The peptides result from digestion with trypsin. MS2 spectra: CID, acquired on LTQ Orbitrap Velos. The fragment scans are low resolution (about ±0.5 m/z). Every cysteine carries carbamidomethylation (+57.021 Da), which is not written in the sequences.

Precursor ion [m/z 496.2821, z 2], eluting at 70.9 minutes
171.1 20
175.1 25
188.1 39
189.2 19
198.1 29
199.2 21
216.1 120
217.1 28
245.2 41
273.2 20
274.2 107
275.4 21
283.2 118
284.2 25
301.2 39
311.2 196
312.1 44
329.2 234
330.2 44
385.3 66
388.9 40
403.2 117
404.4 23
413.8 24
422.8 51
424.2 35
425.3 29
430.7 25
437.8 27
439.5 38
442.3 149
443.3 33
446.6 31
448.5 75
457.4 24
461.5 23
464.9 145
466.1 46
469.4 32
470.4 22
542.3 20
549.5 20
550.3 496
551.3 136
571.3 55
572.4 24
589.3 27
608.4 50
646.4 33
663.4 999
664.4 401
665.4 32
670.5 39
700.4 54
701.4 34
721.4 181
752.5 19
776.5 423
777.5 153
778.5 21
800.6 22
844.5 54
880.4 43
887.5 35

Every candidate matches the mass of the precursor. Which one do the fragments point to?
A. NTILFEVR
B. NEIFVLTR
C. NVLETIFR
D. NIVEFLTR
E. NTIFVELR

Candidate A: NTILFEVR.

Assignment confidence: 0.99
Annotation:
y(1) 175.1
y(2) 274.2
y(3) 403.2
y(4) 550.3
y(5) 663.4
y(6) 776.5
b(2) 216.1
b(3) 329.2
b(4) 442.3
b(5) 589.3
y(3)-H2O 385.3
y(5)-NH3 646.4
b(2)-H2O 198.1
b(3)-H2O 311.2
b(4)-H2O 424.2
b(5)-H2O 571.3
b(6)-H2O 700.4
a(2) 188.1
a(3) 301.2
y(3) isotope 404.4
b(4) isotope 443.3
y(4) isotope 551.3
y(5) isotope 664.4
y(6) isotope 777.5